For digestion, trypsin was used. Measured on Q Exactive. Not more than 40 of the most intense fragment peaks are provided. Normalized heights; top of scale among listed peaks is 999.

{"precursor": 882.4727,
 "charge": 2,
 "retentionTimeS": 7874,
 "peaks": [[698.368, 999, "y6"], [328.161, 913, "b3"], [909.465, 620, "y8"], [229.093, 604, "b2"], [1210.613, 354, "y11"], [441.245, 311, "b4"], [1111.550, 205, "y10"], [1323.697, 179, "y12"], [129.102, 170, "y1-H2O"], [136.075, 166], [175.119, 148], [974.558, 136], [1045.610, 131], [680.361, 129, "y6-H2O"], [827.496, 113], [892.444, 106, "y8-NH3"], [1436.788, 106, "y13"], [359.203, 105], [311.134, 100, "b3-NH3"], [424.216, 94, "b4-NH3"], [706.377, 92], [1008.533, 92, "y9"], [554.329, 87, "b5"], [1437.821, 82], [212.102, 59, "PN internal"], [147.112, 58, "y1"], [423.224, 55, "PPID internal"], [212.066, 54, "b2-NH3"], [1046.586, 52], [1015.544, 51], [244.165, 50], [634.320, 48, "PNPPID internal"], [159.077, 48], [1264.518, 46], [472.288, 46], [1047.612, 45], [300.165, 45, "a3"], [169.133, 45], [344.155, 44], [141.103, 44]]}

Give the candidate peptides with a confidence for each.
NNVLIVCVPNPPIDEK - 0.95

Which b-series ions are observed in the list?
b2, b3, b4 and b5.

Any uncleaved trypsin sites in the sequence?
Missed cleavages: none.